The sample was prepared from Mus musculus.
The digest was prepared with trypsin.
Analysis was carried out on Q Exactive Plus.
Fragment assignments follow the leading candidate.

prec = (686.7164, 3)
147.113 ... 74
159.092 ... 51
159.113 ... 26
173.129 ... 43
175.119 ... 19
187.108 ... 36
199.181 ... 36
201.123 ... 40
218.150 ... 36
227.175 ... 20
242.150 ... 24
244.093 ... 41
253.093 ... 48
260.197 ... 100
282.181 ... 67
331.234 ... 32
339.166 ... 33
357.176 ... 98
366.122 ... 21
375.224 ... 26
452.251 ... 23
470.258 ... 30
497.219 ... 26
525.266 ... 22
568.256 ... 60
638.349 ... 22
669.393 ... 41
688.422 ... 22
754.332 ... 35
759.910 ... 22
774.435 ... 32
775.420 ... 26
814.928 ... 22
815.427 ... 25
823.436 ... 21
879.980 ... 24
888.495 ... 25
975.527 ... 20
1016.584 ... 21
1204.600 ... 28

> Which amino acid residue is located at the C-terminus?
Residue: lysine (K).

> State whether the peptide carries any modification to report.
None.

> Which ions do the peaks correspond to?
147.113 = y1 +K, 260.197 = y2 +I, 375.224 = y3 +D, 688.422 = y6 +SLL, 888.495 = y8 +EA, 823.436 = y15++, 879.980 = y16++ +L, 187.108 = b2 +VS, 814.928 = y15-NH3++, 282.181 = b3-H2O, 159.113 = a2, 815.427 = y15-NH3++ isotope

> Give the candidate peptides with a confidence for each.
VSLLQGDLSEKEASLLDIK
Match confidence: high
Other possibilities: -

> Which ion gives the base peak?
mz=260.197; ion=y2; description=the last 2 residues (IK), charge 1+